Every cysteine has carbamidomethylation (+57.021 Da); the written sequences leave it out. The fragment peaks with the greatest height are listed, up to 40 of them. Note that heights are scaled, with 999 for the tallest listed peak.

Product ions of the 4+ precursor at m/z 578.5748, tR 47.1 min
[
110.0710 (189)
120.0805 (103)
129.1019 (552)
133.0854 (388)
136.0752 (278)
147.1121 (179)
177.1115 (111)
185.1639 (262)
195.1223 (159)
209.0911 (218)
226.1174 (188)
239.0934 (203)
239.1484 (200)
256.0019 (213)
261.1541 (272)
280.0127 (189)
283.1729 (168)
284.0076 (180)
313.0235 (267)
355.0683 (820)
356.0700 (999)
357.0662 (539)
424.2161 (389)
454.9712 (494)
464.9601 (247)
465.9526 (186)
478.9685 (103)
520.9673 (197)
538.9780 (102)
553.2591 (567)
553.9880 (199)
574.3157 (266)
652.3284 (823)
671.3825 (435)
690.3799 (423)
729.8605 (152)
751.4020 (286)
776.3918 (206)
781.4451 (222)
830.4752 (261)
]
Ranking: {"NKGVSEKYRKLVSAVVEYGGK": "90%"}
Modified residues: none; Chemical formula: C103H171N29O31; Calculated mass: 2310.2696 Da; Matched intensity: 43%; Bonds covered: 8 of 20; Species: Homo sapiens; Observed mass: 2310.270 Da
Annotation: y1-H2O = 129.1019, imm. Y = 136.0752, y1 = 147.1121, b2-NH3 = 226.1174, y3 = 261.1541, y4 = 424.2161, b14+++ = 520.9673, y5 = 553.2591, b15+++ = 553.9880, p-NH3++++ = 574.3157, y6 = 652.3284, y18+++ = 671.3825, y19+++ = 690.3799, y7 = 751.4020, b15++ = 830.4752

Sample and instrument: The sample under study is from Homo sapiens. The protease here was trypsin. The fragments were produced by HCD.